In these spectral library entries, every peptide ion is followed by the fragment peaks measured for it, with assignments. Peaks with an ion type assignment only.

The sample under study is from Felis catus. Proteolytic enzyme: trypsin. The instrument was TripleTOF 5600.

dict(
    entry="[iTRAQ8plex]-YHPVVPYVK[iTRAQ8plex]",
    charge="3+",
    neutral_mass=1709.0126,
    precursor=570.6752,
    mz_values=[110.071, 296.197, 305.212, 334.186, 440.281, 451.316, 468.269, 550.387, 577.339, 605.330, 702.392, 713.439, 773.458, 801.452, 810.505, 900.519, 909.559],
    intensity_values=[48, 8, 32, 7, 48, 64, 100, 38, 62, 49, 20, 10, 57, 9, 40, 8, 9],
    annotation=["immonium H", "int PVV", "cleaved tag", "int HPV", "a1", "y1", "b1", "y2", "a2", "b2", "b3", "y3", "a4", "b4", "y4", "b5", "y5"]
)
Match confidence: almost certain

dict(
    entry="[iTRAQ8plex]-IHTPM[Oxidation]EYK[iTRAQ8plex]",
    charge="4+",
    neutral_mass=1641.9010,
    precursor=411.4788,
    mz_values=[110.073, 136.076, 328.702, 368.221, 418.294, 451.315, 527.353, 555.357, 628.396, 656.391],
    intensity_values=[44, 100, 17, 20, 62, 48, 11, 24, 10, 14],
    annotation=["immonium H", "immonium Y", "b3²⁺", "b4-H2O²⁺", "b1", "y1", "a2", "b2", "a3", "b3"]
)
Match confidence: highly likely